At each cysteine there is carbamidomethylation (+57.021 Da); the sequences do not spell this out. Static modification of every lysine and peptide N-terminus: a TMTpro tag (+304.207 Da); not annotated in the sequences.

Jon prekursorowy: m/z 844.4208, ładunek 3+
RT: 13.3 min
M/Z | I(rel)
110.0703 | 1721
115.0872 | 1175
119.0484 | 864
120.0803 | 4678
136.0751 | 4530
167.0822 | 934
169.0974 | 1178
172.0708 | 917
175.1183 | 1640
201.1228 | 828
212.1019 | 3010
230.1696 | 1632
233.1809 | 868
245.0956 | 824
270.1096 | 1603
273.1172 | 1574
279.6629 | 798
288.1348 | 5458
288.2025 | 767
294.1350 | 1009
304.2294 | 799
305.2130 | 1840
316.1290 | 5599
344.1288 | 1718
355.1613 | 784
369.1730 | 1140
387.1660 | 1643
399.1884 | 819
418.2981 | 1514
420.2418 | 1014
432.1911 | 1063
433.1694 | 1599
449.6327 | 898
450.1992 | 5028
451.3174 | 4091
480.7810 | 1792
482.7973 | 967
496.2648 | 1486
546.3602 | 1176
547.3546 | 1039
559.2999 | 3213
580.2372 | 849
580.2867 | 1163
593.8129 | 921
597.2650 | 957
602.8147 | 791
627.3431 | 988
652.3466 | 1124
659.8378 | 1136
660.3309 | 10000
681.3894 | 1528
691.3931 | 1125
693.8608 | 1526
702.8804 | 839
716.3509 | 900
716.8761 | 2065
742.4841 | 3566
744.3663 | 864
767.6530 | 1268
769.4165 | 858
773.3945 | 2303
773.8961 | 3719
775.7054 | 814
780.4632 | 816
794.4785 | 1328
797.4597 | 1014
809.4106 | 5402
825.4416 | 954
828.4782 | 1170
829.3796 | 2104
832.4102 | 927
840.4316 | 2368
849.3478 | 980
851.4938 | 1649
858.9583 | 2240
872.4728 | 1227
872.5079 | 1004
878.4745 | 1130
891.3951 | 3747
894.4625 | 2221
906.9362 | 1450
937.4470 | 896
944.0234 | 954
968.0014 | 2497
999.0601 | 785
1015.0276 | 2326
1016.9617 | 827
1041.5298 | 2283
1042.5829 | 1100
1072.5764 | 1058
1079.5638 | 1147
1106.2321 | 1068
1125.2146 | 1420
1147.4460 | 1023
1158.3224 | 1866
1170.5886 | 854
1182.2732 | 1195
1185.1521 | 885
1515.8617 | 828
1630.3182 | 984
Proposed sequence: QTFIGHESDINAVAFFPNGY, high, 99%
PTMs: only the fixed ones
Formula: C111[13C]7H168N26[15N]2O34
Calculated mass: 2530.2453 Da
Precursor error: -1.9 ppm
Matched intensity: 36%
Cleavages seen: 13 of 19
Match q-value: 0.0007
From protein: Guanine nucleotide-binding protein G(I)/G(S)/G(T) subunit beta-2 (GNB2, P62879)
Location: 220-239
Measured neutral mass: 2530.241 Da
Order not fixed by the main ion series: Q1-F3, H6-E7, P17-Y20
What each peak is:
  660.3309 b9²⁺
  809.4106 b12²⁺
  450.1992 y4
  120.0803 F immonium
  136.0751 Y immonium
  773.8961 b11²⁺
  559.2999 b7²⁺
  968.0014 b15²⁺
  1041.5298 b16²⁺
  858.9583 b13²⁺
  894.4625 b14²⁺
  716.8761 b10²⁺
  305.2130 whole tag
  110.0703 H immonium
  851.4938 b5
  433.1694 y4-NH3
  681.3894 b3
  794.4785 b4
  432.1911 y4-H2O
  597.2650 y5
  593.8129 b8-H2O²⁺
  580.2372 y5-NH3
  602.8147 b8²⁺

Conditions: The sample originates from Homo sapiens. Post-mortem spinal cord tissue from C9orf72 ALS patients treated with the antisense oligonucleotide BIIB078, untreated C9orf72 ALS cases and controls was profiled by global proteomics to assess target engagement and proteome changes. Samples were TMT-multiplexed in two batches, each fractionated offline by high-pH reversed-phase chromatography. Sample details: run type: fraction series; material: spinal cord tissue; extract: high-pH reversed-phase peptide fraction; fraction: 86. Enzyme: trypsin. The mass spectrometer used was Orbitrap Astral, with HCD as the fragmentation method.